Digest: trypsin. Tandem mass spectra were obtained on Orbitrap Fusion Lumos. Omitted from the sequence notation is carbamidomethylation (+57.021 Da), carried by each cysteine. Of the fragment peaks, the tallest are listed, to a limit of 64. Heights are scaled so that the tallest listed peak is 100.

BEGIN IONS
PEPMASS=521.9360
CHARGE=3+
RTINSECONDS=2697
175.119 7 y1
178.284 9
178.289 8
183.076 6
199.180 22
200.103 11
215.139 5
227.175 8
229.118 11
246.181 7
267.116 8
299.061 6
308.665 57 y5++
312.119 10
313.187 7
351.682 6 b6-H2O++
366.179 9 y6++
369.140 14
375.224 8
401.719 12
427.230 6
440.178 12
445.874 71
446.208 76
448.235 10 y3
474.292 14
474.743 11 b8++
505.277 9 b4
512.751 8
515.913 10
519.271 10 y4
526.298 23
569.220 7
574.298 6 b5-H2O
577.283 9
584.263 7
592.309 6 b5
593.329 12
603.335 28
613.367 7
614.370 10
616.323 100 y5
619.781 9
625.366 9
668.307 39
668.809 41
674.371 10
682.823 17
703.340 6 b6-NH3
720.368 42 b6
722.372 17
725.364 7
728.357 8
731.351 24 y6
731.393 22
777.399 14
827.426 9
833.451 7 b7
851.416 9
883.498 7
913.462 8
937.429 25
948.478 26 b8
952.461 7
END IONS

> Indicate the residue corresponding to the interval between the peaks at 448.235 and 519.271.
Observed 71.036, residue mass 71.037, matched to alanine (A).

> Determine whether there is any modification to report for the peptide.
No, nothing to report.

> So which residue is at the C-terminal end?
Arginine (R).

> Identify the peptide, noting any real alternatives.
KVNYSQIDPALCR
Est. probability: 99%
Other candidates: nothing close

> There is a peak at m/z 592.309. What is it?
Assignment for m/z 592.309: b5, i.e. the first 5 residues (KVNYS), charge 1+.

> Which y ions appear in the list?
y1, y3, y4, y5 and y6.